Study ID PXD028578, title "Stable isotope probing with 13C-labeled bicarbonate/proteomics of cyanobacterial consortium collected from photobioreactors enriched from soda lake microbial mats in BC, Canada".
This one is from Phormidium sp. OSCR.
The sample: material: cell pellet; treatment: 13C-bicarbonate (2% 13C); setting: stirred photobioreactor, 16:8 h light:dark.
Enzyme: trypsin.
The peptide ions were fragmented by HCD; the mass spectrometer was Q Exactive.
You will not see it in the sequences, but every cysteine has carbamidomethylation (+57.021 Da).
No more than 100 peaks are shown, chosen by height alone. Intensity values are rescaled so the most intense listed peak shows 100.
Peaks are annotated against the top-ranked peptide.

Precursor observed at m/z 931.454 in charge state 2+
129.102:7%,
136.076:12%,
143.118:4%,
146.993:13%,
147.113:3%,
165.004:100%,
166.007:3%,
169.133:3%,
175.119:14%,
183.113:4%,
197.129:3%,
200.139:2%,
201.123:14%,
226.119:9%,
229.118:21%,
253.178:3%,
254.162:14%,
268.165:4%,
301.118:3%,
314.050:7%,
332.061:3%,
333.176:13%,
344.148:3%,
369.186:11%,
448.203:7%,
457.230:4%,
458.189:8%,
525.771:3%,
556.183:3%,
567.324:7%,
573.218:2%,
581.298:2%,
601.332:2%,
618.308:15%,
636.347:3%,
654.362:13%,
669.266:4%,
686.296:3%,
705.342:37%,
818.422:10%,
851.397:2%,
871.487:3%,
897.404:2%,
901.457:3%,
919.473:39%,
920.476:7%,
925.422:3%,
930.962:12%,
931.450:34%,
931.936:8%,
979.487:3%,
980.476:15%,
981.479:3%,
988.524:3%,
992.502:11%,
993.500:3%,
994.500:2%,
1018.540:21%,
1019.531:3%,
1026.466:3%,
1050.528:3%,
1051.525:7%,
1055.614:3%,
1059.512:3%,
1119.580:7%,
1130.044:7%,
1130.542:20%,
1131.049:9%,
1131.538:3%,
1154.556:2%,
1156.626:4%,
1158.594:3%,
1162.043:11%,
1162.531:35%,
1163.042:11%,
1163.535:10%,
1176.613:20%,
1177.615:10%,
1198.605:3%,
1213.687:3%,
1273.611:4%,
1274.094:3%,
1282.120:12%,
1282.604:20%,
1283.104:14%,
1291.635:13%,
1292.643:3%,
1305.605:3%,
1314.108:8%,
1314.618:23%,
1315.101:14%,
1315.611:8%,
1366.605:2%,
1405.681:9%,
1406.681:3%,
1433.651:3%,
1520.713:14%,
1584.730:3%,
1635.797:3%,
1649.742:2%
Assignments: 129.102 = y1-H2O, 147.113 = y1, 201.123 = a2, 229.118 = b2, 333.176 = y3, 448.203 = y4, 457.230 = b4, 458.189 = int(DIDN), 618.308 = y6, 669.266 = b6-NH3, 686.296 = b6, 705.342 = y7, 818.422 = y8, 901.457 = y9-H2O, 919.473 = y9, 920.476 = y9 iso1, 925.422 = b9-H2O, 931.450 = parent^2, 1018.540 = y10, 1026.466 = b10-H2O, 1119.580 = y11, 1158.594 = y12-H2O, 1176.613 = y12, 1177.615 = y12 iso1, 1273.611 = y13-H2O, 1291.635 = y13, 1292.643 = y13 iso1, 1405.681 = y14, 1406.681 = y14 iso1, 1520.713 = y15
Leading candidate: IDIDNDGTVTISGLDGEK
Estimated probability: 99%
Modifications: none | Elemental formula: C77H128N20O33 | Share of listed intensity explained: 37% | Precursor neutral mass: 1860.893 Da | Order taken from the database: I1-D2, G13-L14, G16-E17